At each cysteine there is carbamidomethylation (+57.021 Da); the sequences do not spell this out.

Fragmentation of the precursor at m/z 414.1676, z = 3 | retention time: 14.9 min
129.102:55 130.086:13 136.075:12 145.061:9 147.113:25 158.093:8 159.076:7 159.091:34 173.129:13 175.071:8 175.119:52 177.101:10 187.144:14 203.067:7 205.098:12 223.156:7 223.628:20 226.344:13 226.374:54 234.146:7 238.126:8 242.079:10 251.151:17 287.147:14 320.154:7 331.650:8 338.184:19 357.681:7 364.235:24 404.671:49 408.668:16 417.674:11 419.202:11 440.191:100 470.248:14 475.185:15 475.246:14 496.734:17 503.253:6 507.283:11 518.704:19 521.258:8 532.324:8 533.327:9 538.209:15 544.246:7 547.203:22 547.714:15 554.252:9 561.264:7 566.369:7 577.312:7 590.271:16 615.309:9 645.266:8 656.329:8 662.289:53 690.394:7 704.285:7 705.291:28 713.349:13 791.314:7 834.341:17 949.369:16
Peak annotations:
* 175.119 = y1 +R
* 338.184 = y2 +Y
* 475.246 = y3 +H
* 238.126 = y3²⁺
* 590.271 = y4 +D
* 705.291 = y5 +D
* 834.341 = y6 +E
* 417.674 = y6²⁺
* 949.369 = y7 +D
* 475.185 = y7²⁺
* 518.704 = y8²⁺ +S
* 205.098 = b2 +FG
* 158.093 = y1-NH3
* 408.668 = y6-H2O²⁺
* 538.209 = y9-H2O²⁺
* 177.101 = a2
* 136.075 = imm(Y)
Candidate peptides:
1) FGSDEDDHYR | 99%
Modified residues: none; Monoisotopic mass: 1239.4792 Da; Precursor error: +1.4 ppm; Bond coverage: 8 of 9; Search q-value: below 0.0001; Protein match: Probable E3 ubiquitin-protein ligase HECTD4 (HECTD4, Q9Y4D8); Residues: 392-401; Species: Homo sapiens; Measured neutral mass: 1239.481 Da; Order taken from the database: F1-G2

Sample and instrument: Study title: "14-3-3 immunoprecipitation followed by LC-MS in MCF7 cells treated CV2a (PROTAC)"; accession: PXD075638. The analysed material came from Homo sapiens. Sample details: strain: MCF7; material: cells; extract: pan-14-3-3 immunoprecipitation. The peptides come from proteins digested with trypsin. Instrument used: Orbitrap Exploris 480. Fragmentation used: HCD.